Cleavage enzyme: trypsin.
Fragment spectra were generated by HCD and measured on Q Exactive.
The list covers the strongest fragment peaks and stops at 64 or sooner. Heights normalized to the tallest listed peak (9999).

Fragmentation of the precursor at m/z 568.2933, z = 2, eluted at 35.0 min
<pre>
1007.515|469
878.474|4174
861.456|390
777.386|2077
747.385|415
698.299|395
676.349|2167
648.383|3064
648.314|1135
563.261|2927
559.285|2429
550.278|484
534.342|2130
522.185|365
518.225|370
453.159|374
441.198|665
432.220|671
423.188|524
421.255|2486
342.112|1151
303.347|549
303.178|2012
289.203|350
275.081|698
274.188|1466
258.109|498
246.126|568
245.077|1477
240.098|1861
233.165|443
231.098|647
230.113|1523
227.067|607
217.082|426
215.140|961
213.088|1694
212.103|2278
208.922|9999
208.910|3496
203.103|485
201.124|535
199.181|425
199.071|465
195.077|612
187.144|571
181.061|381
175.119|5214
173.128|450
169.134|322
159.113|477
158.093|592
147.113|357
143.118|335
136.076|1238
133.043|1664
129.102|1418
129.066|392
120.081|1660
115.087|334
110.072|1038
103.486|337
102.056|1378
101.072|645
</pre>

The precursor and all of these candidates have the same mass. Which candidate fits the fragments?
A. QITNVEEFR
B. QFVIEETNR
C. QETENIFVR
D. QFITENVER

C, i.e. QETENIFVR. Counting the matched b and y ions gives 2 for A, 2 for B, 8 for C and 2 for D.

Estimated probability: 0.99
Peak labels:
  175.119 y1
  274.188 y2
  421.255 y3
  534.342 y4
  648.383 y5
  878.474 y7
  1007.515 y8
  258.109 b2
  158.093 y1-NH3
  240.098 b2-H2O
  698.299 b6-NH3
  101.072 a1
  230.113 a2
  559.285 p-H2O++
  102.056 imm E
  120.081 imm F